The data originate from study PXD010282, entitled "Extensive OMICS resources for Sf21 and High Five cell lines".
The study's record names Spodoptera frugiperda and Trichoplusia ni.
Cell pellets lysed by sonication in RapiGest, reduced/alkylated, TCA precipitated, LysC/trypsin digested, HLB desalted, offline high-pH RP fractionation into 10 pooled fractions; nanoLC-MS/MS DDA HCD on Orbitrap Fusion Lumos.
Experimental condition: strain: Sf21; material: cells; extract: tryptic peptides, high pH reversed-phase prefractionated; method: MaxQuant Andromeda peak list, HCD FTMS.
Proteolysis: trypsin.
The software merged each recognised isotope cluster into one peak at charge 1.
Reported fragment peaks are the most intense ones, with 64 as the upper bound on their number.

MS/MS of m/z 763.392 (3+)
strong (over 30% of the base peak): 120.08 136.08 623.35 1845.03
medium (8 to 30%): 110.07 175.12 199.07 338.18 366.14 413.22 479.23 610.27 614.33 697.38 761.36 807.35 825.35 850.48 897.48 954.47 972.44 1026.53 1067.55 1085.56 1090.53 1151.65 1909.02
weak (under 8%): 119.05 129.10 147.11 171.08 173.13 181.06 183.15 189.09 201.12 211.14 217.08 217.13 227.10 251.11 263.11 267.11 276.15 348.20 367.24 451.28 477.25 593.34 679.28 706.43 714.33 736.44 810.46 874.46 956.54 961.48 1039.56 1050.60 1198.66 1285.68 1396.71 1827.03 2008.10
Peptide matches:
* ESYPLRPELIESIM[+15.9949]YLYR (99%)
Bond coverage: 9 of 17; Measured neutral mass: 2287.154 Da; Order taken from the database: E1-S2, P4-L9, S12-I13, Y15-L16
Ions assigned: 175.12 is y1, 338.18 is y2, 614.33 is y4, 761.36 is y5, 961.48 is y7, 1090.53 is y8, 1909.02 is y15, 217.08 is b2, 1085.56 is b9, 1198.66 is b10, 1026.53 is y8-CH4SO, 897.48 is y14-H2O++, 1845.03 is y15-CH4SO, 2008.10 is y16-CH4SO, 199.07 is b2-H2O, 413.22 is b7-H2O++, 954.47 is b8-H2O, 1067.55 is b9-H2O, 1396.71 is b12-H2O, 189.09 is a2, 367.24 is internal-PLR, 593.34 is internal-PLRPE, 706.43 is internal-PLRPEL, 136.08 is Imm-Y